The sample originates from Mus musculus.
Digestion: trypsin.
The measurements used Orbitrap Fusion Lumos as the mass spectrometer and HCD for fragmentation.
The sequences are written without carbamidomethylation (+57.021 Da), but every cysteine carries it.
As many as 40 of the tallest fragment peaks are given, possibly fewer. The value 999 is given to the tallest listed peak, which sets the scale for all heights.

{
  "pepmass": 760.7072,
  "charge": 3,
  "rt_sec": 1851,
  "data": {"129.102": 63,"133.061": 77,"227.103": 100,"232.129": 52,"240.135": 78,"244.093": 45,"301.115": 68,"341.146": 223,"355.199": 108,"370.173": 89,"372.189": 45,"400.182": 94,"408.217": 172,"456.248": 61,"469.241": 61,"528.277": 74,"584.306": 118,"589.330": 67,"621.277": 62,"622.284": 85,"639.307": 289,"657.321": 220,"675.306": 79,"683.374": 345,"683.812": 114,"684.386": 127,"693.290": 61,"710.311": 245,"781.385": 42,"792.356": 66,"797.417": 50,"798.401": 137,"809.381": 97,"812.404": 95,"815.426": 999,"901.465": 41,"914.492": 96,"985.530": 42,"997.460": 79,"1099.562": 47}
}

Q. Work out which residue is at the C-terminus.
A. Asparagine, written N.

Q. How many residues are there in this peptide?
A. 21 amino acid residues.

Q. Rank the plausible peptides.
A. EKNEGVPENPSNAVPEKTQVN, 0.99

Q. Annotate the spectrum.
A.
133.061  y1
227.103  int PE
232.129  y2
240.135  b2-H2O
244.093  int NE
301.115  int NEG
341.146  int PEN
355.199  int PEK
370.173  int PSNA
372.189  b3
400.182  int NEGV
408.217  y7++
456.248  int PEKT
469.241  int PSNAV
584.306  int PEKTQ
589.330  y5
639.307  b6-H2O
657.321  b6
675.306  b13-NH3++
683.374  int PEKTQV
683.812  b13++
797.417  y7-H2O
798.401  y7-NH3
812.404  y15++
815.426  y7
914.492  y8
985.530  y9
997.460  b9